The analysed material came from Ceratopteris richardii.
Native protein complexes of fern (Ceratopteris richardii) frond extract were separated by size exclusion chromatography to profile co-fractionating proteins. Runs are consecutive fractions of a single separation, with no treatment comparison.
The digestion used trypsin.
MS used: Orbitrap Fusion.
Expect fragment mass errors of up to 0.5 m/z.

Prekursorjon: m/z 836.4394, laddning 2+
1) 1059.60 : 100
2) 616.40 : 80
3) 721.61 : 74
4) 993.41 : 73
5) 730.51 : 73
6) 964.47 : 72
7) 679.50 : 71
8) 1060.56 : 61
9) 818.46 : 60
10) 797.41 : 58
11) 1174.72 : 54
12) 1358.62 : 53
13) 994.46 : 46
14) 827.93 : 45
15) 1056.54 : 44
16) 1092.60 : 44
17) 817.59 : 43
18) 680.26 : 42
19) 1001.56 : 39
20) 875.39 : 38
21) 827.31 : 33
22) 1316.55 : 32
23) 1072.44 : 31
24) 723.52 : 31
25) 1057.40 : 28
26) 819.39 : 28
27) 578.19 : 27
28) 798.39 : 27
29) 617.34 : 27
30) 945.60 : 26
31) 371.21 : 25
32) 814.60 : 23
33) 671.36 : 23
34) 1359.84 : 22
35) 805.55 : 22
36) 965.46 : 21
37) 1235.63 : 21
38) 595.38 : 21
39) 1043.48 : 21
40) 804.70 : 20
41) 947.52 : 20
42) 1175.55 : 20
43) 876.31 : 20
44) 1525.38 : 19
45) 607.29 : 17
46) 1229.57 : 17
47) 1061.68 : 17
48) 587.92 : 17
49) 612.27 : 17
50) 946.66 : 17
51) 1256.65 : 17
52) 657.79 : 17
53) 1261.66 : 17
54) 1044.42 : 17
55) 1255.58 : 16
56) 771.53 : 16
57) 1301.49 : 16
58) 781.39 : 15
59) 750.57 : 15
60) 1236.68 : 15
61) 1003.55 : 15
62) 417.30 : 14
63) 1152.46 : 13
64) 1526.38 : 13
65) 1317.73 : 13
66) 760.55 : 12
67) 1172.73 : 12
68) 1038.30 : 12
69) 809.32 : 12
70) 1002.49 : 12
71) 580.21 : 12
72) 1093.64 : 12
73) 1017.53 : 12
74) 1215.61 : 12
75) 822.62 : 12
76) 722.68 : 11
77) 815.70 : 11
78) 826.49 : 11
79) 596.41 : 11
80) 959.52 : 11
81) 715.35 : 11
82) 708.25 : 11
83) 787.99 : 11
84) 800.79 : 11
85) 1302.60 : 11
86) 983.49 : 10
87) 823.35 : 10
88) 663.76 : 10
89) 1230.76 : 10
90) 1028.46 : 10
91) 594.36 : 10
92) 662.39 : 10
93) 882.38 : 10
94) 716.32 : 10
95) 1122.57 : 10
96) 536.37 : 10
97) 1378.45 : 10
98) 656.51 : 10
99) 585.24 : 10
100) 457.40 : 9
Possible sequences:
- PDTPSPIFGGSTGGLLR, 99%
Formula: C74H118N20O24; Backbone bonds with an ion: 10 of 16
Interpreted peaks:
y6 616.40
y8 760.55
y9 817.59
y10 964.47
y12 1174.72
y12(2+) 587.92
y13 1261.66
y14 1358.62
y15(2+) 730.51
y16(2+) 787.99
b6 595.38
b7 708.25
b11 1056.54
y10-NH3 947.52
p-H2O(2+) 827.31
y6 13C 617.34
y10 13C 965.46
b11 13C 1057.40
y12 13C 1175.55